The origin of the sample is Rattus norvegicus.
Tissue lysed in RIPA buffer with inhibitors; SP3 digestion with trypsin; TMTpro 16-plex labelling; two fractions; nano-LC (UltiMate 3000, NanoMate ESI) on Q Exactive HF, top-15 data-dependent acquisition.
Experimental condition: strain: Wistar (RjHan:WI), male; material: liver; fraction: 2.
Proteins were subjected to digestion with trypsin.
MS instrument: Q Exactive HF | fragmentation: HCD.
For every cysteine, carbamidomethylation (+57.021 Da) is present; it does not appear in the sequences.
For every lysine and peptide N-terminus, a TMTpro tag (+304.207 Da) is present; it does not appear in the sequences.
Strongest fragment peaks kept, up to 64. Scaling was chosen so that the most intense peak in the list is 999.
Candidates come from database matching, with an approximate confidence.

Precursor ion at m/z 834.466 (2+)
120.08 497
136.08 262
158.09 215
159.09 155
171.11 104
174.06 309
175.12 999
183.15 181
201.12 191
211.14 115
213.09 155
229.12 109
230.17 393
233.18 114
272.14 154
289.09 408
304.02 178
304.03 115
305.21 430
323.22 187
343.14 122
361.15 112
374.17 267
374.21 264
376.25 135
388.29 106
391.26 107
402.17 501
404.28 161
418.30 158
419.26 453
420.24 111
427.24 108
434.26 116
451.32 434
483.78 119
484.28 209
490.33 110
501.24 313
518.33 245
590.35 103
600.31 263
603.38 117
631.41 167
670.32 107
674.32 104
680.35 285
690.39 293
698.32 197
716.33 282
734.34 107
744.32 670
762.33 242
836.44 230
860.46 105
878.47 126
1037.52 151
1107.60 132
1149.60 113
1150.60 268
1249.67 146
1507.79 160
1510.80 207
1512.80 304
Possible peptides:
  NVICSIIFQNR (prob. 99%)
PTMs: only the fixed ones | Monoisotopic mass: 1666.9150 Da | Explained intensity: 31% | Bond coverage: 5 of 10 | Observed mass: 1666.917 Da
Explained peaks: 120.08 immonium F; 158.09 y1-NH3; 175.12 y1; 272.14 y2-NH3; 305.21 whole tag; 343.14 internal ICS-H2O; 361.15 internal ICS; 391.26 a1; 419.26 b1; 490.33 a2; 518.33 b2; 631.41 b3; 860.46 b5-H2O; 878.47 b5; 1037.52 y8; 1150.60 y9; 1249.67 y10